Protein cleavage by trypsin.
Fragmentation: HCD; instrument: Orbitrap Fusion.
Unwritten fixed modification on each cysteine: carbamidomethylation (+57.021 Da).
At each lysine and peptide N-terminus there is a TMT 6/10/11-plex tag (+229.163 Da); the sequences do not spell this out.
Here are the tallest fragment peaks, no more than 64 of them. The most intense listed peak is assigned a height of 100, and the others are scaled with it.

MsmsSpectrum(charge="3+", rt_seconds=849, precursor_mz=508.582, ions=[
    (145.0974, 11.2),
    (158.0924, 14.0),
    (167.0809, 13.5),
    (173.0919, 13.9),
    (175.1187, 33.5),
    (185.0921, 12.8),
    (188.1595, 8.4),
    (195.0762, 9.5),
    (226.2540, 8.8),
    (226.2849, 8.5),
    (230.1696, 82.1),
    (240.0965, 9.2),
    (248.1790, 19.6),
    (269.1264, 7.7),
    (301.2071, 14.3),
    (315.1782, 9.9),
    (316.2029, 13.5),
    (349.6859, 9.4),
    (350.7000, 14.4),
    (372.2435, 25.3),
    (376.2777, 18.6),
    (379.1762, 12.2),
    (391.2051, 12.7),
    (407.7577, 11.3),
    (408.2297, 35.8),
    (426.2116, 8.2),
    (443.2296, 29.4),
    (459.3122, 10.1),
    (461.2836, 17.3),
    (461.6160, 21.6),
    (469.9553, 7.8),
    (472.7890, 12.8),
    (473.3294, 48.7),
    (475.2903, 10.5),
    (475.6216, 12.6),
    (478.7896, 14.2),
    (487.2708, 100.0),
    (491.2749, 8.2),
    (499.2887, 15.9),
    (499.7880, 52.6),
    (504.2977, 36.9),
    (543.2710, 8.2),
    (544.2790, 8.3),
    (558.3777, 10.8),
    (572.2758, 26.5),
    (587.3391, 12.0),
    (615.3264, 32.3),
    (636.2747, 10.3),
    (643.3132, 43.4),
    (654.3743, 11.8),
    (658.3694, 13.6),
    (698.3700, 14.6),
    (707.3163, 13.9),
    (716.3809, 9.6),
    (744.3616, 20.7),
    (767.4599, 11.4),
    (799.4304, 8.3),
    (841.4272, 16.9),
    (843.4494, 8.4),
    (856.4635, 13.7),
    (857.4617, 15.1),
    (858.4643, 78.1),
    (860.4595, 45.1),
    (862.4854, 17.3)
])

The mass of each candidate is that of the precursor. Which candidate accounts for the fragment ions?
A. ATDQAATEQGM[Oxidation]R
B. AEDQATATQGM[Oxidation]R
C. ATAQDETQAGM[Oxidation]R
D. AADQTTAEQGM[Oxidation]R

D, i.e. AADQTTAEQGM[Oxidation]R. Per candidate, the matched b and y ions number 5 for A, 5 for B, 4 for C and 9 for D.

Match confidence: 0.99
Assigned peaks: 487.2708 [b3], 230.1696 [tag ion], 643.3132 [y6-CH4SO], 175.1187 [y1], 615.3264 [b4], 572.2758 [y5-CH4SO], 372.2435 [b2], 744.3616 [y7-CH4SO], 698.3700 [b5-H2O], 301.2071 [b1], 158.0924 [y1-NH3], 707.3163 [y6], 379.1762 [y3], 636.2747 [y5], 315.1782 [y3-CH4SO], 716.3809 [b5]